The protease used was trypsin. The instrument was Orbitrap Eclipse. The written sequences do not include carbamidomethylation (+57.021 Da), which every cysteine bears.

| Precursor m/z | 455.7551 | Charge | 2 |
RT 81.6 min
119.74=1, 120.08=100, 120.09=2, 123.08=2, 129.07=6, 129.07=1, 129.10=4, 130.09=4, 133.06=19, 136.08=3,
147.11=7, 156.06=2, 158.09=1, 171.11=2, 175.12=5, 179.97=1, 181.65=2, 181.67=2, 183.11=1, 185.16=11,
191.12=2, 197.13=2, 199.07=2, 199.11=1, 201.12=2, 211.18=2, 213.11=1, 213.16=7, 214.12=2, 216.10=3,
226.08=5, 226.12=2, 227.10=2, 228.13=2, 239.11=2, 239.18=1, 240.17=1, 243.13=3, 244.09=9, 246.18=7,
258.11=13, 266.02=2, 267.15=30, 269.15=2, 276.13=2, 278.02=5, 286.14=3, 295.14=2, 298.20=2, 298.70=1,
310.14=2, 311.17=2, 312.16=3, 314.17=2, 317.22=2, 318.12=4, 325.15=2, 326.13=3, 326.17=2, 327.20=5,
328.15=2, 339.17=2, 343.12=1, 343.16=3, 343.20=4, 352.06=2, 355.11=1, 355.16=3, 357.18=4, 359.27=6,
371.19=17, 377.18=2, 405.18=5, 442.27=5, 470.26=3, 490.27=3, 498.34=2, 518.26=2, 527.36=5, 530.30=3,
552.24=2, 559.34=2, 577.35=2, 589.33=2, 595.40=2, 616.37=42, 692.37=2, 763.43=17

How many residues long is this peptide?
8 amino acid residues.

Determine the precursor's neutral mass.
909.496 Da, the result of (m/z minus 1.00728) times 2.

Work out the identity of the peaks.
147.11 y1
246.18 y2
359.27 y3
559.34 y5
616.37 y6
763.43 y7
295.14 b2
552.24 b5
129.10 y1-H2O
130.09 y1-NH3
267.15 a2
129.07 int. GA
185.16 int. LV-CO
213.16 int. LV
243.13 int. EL
258.11 int. GAE
276.13 int. FGA
314.17 int. AEL
371.19 int. GAEL
405.18 int. FGAE
120.08 immonium F

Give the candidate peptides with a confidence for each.
- FFGAELVK, 0.98

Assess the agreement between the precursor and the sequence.
By calculation the m/z is 455.7553, which means an error of -0.4 ppm.

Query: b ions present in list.
b2 and b5.